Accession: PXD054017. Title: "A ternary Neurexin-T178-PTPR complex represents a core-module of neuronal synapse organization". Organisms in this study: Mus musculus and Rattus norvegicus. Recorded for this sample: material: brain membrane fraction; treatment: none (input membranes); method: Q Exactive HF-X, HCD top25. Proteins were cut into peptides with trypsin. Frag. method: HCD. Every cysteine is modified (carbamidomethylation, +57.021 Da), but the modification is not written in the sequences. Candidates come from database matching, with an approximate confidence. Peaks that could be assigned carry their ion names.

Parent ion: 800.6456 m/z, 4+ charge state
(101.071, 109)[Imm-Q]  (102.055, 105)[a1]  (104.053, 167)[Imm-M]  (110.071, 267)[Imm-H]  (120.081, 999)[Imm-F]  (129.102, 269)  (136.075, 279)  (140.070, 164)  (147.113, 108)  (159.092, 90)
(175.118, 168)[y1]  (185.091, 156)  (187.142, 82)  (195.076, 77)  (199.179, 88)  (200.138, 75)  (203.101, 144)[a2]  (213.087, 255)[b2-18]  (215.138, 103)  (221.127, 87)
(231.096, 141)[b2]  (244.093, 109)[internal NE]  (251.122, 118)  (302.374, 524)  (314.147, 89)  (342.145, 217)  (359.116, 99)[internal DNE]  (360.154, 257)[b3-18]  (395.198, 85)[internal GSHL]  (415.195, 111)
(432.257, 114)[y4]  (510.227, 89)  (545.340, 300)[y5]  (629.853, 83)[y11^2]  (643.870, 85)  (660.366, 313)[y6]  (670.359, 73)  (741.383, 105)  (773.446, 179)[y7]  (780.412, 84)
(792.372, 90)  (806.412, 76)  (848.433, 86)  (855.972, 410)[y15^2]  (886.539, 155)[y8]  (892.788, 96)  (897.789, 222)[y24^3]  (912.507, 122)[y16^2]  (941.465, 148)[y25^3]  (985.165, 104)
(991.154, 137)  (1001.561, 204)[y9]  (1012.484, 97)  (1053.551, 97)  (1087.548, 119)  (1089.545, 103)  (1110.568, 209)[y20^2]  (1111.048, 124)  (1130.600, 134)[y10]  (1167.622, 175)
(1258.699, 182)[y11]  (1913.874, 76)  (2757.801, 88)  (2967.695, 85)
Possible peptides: {"ETFMDNEIDGSHLPNLQKEDLIDLGVTR": "99%"}
Chemical formula: C137H219N37O49S
Calculated mass: 3198.5503 Da
Mass error: +0.9 ppm
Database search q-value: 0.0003
Order not shown by the fragments: E1-T2, D5-I8, D9-H12, P14-Q17, G25-T27